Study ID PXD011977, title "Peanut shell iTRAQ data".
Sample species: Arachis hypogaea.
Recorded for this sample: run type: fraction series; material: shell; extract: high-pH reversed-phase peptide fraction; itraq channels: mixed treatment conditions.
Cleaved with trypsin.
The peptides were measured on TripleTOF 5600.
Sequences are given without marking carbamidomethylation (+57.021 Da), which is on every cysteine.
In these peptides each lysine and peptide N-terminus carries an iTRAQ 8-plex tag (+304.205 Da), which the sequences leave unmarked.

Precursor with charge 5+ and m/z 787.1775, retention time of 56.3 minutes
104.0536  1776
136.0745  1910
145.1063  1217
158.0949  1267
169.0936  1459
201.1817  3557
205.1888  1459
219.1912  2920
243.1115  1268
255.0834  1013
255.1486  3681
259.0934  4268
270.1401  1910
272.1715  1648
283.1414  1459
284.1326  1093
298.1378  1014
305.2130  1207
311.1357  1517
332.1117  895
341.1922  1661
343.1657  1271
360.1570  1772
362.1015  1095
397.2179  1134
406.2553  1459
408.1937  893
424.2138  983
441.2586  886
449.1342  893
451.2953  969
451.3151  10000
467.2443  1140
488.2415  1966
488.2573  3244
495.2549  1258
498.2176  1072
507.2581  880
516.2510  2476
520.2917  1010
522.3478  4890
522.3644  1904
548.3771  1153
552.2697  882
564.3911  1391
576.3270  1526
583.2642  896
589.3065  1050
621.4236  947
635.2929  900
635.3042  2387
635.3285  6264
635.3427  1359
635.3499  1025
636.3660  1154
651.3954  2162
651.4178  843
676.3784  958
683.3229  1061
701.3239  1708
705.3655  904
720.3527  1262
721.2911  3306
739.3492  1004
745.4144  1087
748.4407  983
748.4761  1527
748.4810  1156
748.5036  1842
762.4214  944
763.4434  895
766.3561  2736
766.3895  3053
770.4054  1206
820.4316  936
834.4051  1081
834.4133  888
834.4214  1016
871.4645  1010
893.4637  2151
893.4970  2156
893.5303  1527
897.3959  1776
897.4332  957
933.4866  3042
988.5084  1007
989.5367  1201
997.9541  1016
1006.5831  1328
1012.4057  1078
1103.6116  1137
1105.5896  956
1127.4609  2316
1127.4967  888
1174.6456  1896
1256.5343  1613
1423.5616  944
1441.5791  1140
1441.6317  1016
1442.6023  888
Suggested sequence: TNDMMDDENALLQQALAMSMDDPAINQEAK (90%)
Modified residues: only the fixed ones
Chemical formula: C148[13C]14H267N43[15N]2O59S4
Precursor mass error: -1.5 ppm
Cleavages seen: 13 of 29
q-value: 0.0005
Taxon: Arachis hypogaea
Order taken from the database: E8-A10, L11-D22, P23-A24, N26-Q27
Fragment annotation:
104.0536  imm M
305.2130  intact tag
362.1015  MDD internal
406.2553  b1
449.1342  SMDD internal
451.3151  y1
520.2917  b2
522.3478  y2
635.3285  b3
651.3954  y3
762.4214  y4-NH3
766.3561  b4
893.4970  y5
897.3959  b5
989.5367  y6-NH3
1006.5831  y6
1127.4609  b7
1174.6456  y8
1423.5616  b10-H2O
1441.5791  b10